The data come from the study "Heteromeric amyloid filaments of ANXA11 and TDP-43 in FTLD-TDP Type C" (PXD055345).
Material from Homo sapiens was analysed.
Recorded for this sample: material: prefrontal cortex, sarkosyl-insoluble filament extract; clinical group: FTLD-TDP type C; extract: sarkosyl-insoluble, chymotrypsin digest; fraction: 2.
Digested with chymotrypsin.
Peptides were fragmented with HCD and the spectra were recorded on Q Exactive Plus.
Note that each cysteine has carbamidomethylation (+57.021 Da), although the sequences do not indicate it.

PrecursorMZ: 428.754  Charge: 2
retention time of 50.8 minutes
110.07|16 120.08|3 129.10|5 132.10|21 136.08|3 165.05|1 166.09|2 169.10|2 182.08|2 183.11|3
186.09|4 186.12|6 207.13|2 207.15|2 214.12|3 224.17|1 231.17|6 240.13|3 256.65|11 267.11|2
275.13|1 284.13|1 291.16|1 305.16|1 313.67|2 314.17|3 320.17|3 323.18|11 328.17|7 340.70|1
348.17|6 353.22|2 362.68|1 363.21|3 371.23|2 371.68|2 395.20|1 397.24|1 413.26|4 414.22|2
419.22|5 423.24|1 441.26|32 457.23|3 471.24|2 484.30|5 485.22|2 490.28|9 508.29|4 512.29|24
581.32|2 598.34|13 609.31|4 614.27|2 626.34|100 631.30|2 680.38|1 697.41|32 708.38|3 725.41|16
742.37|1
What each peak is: y1 = 132.10, y2 = 231.17, b3 = 328.17, b4 = 441.26, b5 = 512.29, b5++ = 256.65, b6 = 626.34, b6++ = 313.67, b7 = 725.41, b7++ = 363.21, b4-H2O = 423.24, b6-NH3 = 609.31, b6-NH3++ = 305.16, b7-NH3 = 708.38, a4 = 413.26, a5 = 484.30, a6 = 598.34, a7 = 697.41, internal AN = 186.09, internal NV-CO = 186.12, internal NV = 214.12
Interpretation: RGNLANVI (prob. 0.99)
Chemical formula: C36H65N13O11; Theoretical neutral mass: 855.4926 Da; Bonds covered: 5 of 7; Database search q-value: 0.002; Cleavage: one end was not made by the enzyme